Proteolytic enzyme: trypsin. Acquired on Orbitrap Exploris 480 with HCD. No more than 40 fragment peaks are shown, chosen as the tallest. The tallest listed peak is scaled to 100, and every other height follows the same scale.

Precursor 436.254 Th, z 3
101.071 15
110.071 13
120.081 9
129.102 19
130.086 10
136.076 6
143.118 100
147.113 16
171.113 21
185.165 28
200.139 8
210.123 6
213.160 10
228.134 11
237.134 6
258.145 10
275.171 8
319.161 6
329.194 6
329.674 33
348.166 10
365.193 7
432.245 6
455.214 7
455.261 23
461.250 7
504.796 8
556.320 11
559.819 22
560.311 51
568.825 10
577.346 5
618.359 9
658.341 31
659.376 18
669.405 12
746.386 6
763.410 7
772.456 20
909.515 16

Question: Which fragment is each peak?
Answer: 147.113 y1 +K, 275.171 y2 +Q, 659.376 y6, 772.456 y7 +L, 909.515 y8 +H, 455.261 y8^2+, 504.796 y9^2+ +V, 568.825 y10^2+ +Q, 618.359 y11^2+ +V, 171.113 b2 +AV, 129.102 y1-H2O, 130.086 y1-NH3, 258.145 y2-NH3, 559.819 y10-H2O^2+, 143.118 a2, 185.165 internal-LV-CO, 200.139 internal-VQ-CO, 213.160 internal-LV, 228.134 internal-VQ, 237.134 internal-VH, 365.193 internal-QVH, 101.071 imm. Q, 110.071 imm. H

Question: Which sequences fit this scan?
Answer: AVQVHLVGEVQK
How sure: near certain
Could also be: nothing close

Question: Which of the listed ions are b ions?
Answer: b2.